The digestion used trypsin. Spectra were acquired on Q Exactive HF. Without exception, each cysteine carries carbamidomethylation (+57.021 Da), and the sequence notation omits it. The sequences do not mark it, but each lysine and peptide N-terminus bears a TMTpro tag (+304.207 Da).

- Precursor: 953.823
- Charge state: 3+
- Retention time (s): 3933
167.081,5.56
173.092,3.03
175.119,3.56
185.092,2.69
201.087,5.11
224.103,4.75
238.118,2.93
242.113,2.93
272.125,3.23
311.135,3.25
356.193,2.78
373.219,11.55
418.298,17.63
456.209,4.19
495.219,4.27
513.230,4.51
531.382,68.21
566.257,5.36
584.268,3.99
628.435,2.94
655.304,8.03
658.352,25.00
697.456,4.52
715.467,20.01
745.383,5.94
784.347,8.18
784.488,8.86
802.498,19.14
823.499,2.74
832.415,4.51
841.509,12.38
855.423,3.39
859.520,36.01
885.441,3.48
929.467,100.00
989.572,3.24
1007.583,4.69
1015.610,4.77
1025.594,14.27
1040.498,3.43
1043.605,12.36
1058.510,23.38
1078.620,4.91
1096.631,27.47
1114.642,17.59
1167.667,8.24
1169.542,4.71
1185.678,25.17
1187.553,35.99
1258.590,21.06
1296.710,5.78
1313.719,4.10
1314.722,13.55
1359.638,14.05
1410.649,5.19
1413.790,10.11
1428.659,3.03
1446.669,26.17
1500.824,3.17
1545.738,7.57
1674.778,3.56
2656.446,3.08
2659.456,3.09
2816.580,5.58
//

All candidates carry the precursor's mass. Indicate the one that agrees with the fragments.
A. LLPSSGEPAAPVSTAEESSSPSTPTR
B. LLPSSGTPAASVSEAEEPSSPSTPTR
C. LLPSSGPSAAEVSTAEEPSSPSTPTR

Option C, LLPSSGPSAAEVSTAEEPSSPSTPTR. Counting the matched b and y ions gives 11 for A, 15 for B and 25 for C.

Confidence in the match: very high, 99%
Interpreted peaks: 167.081 (internal PS-18), 173.092 (internal TA), 175.119 (y1), 185.092 (internal PS), 201.087 (internal AE), 224.103 (internal SGP-18), 242.113 (internal SGP), 272.125 (internal PSS), 356.193 (y3-17), 373.219 (y3), 418.298 (b1), 456.209 (internal PSAAE), 513.230 (internal PSSGPS), 531.382 (b2), 628.435 (b3), 658.352 (y6), 697.456 (b4-18), 715.467 (b4), 745.383 (y7), 784.488 (b5-18), 802.498 (b5), 832.415 (y8), 841.509 (b6-18), 859.520 (b6), 929.467 (y9), 1015.610 (a8), 1025.594 (b8-18), 1040.498 (y10-18), 1043.605 (b8), 1058.510 (y10), 1096.631 (b9-18), 1114.642 (b9), 1167.667 (b10-18), 1169.542 (y11-18), 1185.678 (b10), 1187.553 (y11), 1258.590 (y12), 1296.710 (b11-18), 1314.722 (b11), 1359.638 (y13), 1413.790 (b12), 1428.659 (y14-18), 1446.669 (y14), 1500.824 (b13), 1545.738 (y15), 1674.778 (y16)